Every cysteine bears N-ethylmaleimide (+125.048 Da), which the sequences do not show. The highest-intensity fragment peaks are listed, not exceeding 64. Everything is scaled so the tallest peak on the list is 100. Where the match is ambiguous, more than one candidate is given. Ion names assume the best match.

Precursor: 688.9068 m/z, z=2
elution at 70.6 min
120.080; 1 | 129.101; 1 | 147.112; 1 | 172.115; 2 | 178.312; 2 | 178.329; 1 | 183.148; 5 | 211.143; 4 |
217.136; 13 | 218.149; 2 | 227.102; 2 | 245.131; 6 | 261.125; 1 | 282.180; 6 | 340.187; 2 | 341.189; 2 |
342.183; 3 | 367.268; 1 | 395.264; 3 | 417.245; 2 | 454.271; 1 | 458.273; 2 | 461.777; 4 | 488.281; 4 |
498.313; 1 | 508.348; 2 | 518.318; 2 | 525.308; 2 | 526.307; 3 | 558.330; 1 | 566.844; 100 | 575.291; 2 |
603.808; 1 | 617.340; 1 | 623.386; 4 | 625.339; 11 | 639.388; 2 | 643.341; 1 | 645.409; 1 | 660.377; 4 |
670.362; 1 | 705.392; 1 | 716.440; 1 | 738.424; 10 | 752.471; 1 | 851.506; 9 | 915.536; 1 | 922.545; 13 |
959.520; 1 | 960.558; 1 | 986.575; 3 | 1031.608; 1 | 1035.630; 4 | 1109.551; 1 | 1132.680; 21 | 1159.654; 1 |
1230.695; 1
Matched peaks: 129.101 [y1-H2O], 147.112 [y1], 183.148 [internal LP-CO], 211.143 [internal LP], 217.136 [a2], 218.149 [y2], 245.131 [b2], 282.180 [internal PLA], 342.183 [b3], 395.264 [internal LPLA], 417.245 [y4], 461.777 [y9++], 488.281 [y5], 508.348 [internal PLALL], 518.318 [y10++], 526.307 [b5], 558.330 [y11-NH3++], 566.844 [y11++], 623.386 [y12++], 625.339 [y6], 639.388 [b6], 645.409 [internal PLALLH], 738.424 [y7], 752.471 [b7], 851.506 [y8], 922.545 [y9], 960.558 [b9], 1031.608 [b10], 1035.630 [y10], 1132.680 [y11], 1159.654 [b11], 1230.695 [b12]
Assignment: MLPLALLHAAQAK
Posterior probability: 99%
PTMs: none
Elemental formula: C63H109N17O15S
Error: -1.4 ppm
Backbone bonds with an ion: 12 of 12
Measured neutral mass: 1375.799 Da

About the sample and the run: Organisms in this study: Yarrowia lipolytica and Rhodotorula toruloides. Experimental condition: strain: IFO0880; material: cells; method: label-free data-dependent acquisition, Orbitrap Fusion Lumos. Digestion protease: trypsin. MS/MS fragmentation: HCD.